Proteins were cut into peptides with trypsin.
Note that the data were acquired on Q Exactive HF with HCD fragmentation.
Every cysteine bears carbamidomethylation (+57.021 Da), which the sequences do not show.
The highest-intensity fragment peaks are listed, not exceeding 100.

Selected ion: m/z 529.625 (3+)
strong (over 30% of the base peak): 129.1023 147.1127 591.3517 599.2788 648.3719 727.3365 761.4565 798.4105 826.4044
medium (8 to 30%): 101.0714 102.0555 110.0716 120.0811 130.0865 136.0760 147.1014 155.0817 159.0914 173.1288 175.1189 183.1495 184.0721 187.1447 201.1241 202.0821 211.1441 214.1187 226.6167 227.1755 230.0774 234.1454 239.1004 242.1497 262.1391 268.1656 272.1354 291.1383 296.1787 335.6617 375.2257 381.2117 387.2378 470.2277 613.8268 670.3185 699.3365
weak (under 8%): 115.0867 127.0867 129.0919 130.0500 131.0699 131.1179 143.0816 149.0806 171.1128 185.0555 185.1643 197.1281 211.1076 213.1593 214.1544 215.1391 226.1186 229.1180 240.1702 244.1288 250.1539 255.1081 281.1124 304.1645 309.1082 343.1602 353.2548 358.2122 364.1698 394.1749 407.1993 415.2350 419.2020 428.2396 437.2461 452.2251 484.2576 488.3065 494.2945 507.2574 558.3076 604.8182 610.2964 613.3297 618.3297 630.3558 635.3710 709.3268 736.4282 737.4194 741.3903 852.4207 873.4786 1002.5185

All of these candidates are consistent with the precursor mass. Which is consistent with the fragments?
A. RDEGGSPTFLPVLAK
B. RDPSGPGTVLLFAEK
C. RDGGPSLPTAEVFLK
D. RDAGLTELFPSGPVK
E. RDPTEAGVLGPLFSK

E

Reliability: 99%
What each peak is: y1 147.1127, y2 234.1454, y3 381.2117, y4 494.2945, y5 591.3517, y5^2+ 296.1787, y6 648.3719, y7 761.4565, b2 272.1354, b5 599.2788, b6 670.3185, b6^2+ 335.6617, b7 727.3365, b7^2+ 364.1698, b8 826.4044, y1-H2O 129.1023, y1-NH3 130.0865, y6-H2O 630.3558, b2-NH3 255.1081, b4-H2O 452.2251, b4-H2O^2+ 226.6167, b5-H2O^2+ 291.1383, b7-H2O 709.3268, a8 798.4105, internal GP-CO 127.0867, internal GP 155.0817, internal LG 171.1128, internal PL-CO 183.1495, internal VL-CO 185.1643, internal PL 211.1441, internal VL 213.1593, internal LGP 268.1656, internal PLF 358.2122, internal GPLF 415.2350, immonium E 102.0555, immonium F 120.0811
Likely interfering peptide: NDLQLEHTFLLDK (3+), giving b2 230.0774, y2 262.1391, b3 343.1602, y3 375.2257, y4 488.3065, y6 736.4282, y7 873.4786